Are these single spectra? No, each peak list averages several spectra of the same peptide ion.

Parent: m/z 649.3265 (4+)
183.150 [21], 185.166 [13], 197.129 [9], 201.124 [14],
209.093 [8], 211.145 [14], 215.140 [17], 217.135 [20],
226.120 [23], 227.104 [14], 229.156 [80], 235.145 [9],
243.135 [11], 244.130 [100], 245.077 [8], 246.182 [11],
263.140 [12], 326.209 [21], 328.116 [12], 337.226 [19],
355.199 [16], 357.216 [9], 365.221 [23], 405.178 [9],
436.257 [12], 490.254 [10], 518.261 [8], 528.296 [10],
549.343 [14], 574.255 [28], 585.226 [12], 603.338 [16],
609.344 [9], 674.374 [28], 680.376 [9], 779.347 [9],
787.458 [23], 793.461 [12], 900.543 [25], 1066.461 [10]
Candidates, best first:
1) DKPSYGMATDMQGNVVLLALDEVK (fairly high)
PTMs: none
Chemical formula: C112H184N28O38S2
Protein match: Periplasmic chaperone PpiD (ppiD, P0ADY1)
Location: 553-576
Order not shown by the fragments: D1-K2, P3-M7, A8-D10, M11-V16, D21-E22, V23-K24
Labelled peaks: 226.120 is b2-18, 227.104 is b2-17, 229.156 is y2-17, 244.130 is b2, 245.077 is internal-DE, 246.182 is y2, 357.216 is y3-18, 405.178 is internal-PSYG, 490.254 is y4, 574.255 is b5-17, 603.338 is y5, 674.374 is y6, 779.347 is b7, 787.458 is y7, 900.543 is y8, 1066.461 is b10

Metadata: The specimen is from Escherichia coli. Which fragmentation method? HCD.